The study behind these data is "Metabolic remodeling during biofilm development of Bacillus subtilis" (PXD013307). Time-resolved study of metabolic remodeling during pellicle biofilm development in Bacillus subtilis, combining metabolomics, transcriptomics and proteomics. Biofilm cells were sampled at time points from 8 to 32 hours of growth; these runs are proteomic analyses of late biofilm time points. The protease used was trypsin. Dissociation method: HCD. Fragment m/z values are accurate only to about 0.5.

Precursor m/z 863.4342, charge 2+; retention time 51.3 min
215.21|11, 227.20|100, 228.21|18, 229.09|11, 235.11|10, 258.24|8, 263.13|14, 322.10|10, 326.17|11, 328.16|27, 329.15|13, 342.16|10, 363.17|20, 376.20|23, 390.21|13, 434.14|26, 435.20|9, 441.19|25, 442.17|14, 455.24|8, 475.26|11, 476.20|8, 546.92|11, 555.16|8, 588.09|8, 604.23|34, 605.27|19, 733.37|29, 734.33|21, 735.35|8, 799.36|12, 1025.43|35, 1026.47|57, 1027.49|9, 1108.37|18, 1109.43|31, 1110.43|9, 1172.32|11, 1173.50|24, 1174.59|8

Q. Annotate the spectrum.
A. y3 +GMR at 363.17, y4 +A at 434.14, y6 +GL at 604.23, y7 +E at 733.37, y9 +YE at 1025.43, y10 +M[Oxidation] at 1172.32, b2 +LI at 227.20, b3 +V at 326.17, b4 +D at 441.19, y4 M+1 at 435.20

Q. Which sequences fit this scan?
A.
* LIVDLM[Oxidation]YEEGLAGMR (very strong)